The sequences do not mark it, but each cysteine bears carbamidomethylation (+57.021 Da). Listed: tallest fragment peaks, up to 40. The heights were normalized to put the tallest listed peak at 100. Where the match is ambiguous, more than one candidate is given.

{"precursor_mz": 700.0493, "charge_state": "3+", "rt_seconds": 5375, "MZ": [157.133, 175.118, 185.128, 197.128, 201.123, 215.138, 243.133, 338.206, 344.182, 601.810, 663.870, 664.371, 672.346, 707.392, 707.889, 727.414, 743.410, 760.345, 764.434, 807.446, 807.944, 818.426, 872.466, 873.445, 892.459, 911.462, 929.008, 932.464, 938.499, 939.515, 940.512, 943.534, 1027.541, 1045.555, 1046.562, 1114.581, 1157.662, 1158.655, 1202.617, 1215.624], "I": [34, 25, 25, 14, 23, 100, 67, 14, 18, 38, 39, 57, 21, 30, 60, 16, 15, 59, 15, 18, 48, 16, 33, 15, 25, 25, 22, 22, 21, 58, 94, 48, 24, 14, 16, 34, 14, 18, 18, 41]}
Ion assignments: y1 +R (175.12), y7 (818.43), y8 +N (932.46), y9 +L (1045.56), y10 +L (1158.66), y12(2+) +PA (663.87), y13(2+) +S (707.39), y15(2+) +SI (807.45), b2 +EL (243.13), b9 (940.51), b3-18 (338.21), a2 (215.14), y12(2+) isotope (664.37), y9 isotope (1046.56)
Sequence: ELLESISPALLNHLQGHAR
P(correct): 0.99
Elemental formula: C92H152N28O28 | Precursor error: -3.3 ppm | Share of listed intensity explained: 41% | Measured neutral mass: 2097.126 Da

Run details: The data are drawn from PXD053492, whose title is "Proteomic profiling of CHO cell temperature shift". The sample analysed here came from Cricetulus griseus. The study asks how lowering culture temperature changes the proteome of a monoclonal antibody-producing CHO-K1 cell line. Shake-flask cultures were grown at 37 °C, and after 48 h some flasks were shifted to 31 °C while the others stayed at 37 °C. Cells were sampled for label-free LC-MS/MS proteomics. Proteolysis: trypsin. Data were collected with HCD fragmentation on Orbitrap Eclipse.